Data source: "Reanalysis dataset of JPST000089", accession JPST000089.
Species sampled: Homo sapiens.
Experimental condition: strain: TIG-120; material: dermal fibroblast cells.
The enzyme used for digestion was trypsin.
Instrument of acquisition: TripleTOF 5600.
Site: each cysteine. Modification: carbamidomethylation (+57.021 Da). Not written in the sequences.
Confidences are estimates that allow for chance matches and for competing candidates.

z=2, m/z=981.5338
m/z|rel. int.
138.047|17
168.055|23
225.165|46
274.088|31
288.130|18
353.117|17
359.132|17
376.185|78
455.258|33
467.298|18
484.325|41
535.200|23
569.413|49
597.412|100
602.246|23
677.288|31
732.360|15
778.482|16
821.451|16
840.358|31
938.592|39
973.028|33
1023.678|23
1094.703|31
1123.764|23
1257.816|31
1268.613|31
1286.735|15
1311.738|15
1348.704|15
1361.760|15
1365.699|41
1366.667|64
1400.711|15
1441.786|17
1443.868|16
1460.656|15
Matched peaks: 376.185 y4; 467.298 b4-17; 484.325 b4; 569.413 a5; 597.412 b5; 602.246 y6-18; 938.592 b8
Proposed sequence: RIITIPPFLAYGEDGDGK
Chance of being right: 60%
Alternatives: n/a